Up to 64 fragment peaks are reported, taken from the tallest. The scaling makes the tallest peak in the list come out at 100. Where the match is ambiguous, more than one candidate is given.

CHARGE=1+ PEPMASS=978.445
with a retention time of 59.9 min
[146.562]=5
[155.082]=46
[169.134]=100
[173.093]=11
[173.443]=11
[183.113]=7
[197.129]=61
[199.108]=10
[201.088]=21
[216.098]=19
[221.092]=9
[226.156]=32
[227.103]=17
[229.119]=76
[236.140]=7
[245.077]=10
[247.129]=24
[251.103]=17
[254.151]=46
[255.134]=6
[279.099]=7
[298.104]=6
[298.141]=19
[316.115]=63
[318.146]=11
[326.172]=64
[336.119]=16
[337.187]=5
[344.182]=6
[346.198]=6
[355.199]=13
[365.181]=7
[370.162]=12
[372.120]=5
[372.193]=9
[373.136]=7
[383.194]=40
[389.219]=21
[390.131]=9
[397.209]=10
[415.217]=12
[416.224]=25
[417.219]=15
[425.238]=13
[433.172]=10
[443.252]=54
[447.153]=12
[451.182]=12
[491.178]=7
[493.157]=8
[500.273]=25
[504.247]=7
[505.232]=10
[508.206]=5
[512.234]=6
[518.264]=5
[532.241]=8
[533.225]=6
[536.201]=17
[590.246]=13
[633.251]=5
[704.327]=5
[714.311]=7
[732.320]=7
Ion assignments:
247.129: y2
346.198: y3
443.252: y4
500.273: y5
201.088: b2
316.115: b3
536.201: b5
633.251: b6
732.320: b7
229.119: y2-18
425.238: y4-18
714.311: b7-18
173.093: a2
508.206: a5
704.327: a7
254.151: internal GPV
318.146: internal YGP
326.172: internal PVE
336.119: internal DYG
383.194: internal GPVE
433.172: internal DYGP
Ranking: {"AEDYGPVEV": "99%"}
Modifications: none
Chemical formula: C43H63N9O17
Monoisotopic mass: 977.4342 Da
Backbone bonds with an ion: 6 of 8
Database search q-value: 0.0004
Measured neutral mass: 977.438 Da
Order not fixed by the main ion series: A1-E2, E8-V9

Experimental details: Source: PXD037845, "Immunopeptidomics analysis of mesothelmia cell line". Material from Homo sapiens was analysed. The samples were not digested with a protease. The data come from Orbitrap Fusion.